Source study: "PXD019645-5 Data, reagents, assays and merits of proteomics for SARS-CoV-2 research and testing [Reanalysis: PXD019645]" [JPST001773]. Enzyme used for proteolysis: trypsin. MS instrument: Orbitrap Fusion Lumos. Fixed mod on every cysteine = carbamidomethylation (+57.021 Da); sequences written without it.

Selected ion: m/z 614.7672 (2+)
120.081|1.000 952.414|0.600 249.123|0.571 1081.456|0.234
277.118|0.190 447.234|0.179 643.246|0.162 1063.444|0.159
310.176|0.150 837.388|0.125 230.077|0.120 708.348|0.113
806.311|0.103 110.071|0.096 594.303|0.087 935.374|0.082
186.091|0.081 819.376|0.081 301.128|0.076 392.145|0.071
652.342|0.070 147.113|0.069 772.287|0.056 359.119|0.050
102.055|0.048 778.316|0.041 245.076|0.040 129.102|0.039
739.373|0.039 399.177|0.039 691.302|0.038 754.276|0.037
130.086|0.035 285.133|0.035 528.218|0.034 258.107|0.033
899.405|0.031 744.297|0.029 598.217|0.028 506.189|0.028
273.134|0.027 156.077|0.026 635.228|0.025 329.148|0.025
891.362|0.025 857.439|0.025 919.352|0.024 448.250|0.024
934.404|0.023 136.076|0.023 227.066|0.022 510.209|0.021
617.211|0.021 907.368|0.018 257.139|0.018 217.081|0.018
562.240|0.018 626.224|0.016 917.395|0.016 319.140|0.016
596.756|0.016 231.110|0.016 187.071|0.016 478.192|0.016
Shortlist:
- FEDENFHYK - 99%
Mods: none
Precursor error: +0.2 ppm
Backbone bonds with an ion: 8 of 8
Neutral mass: 1227.520 Da
Residues whose order the peaks leave open: none
Ion assignments: 147.11 (y1), 310.18 (y2), 447.23 (y3), 594.30 (y4), 708.35 (y5), 837.39 (y6), 952.41 (y7), 1081.46 (y8), 277.12 (b2), 392.15 (b3), 635.23 (b5), 919.35 (b7), 129.10 (y1-H2O), 130.09 (y1-NH3), 819.38 (y6-H2O), 934.40 (y7-H2O), 1063.44 (y8-H2O), 249.12 (a2), 891.36 (a7), 217.08 (internal ED-CO), 227.07 (internal ED-H2O), 245.08 (internal ED), 257.14 (internal FH-CO), 273.13 (internal HY-CO), 285.13 (internal FH), 301.13 (internal HY), 359.12 (internal DEN), 399.18 (internal NFH), 506.19 (internal DENF), 528.22 (internal ENFH), 562.24 (internal NFHY), 102.06 (Imm-E), 110.07 (Imm-H), 120.08 (Imm-F), 136.08 (Imm-Y)